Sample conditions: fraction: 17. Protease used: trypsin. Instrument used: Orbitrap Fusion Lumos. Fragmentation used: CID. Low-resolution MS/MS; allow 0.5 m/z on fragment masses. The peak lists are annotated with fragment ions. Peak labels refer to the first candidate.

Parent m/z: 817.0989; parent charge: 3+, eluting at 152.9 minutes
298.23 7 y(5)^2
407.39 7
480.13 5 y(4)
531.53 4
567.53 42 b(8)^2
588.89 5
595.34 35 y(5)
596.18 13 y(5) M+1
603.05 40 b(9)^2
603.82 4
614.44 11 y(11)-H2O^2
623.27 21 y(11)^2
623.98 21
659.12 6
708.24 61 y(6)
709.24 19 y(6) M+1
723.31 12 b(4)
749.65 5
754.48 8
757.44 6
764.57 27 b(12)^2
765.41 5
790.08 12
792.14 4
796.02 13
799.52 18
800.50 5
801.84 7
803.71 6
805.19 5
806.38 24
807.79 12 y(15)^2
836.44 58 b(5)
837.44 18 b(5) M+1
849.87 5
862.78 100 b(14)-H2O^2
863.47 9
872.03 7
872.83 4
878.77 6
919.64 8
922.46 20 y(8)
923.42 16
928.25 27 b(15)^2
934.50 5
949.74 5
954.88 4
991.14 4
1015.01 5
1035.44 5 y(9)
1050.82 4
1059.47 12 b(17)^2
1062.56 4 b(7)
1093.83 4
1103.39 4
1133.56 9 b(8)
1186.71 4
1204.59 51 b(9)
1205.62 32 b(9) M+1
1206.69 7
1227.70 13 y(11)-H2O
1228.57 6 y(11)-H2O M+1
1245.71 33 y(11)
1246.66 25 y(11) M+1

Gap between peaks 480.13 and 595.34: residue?
They sit 115.21 apart, and that matches aspartate (D) (residue mass 115.03).

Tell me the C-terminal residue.
R = arginine.

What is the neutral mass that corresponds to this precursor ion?
Result 2448.275 Da; calc: (m/z − 1.00728) × 3.

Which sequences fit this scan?
(+229.16)-DYTNLPEAAPLLTILDM(+15.99)SAR
Match probability: 99%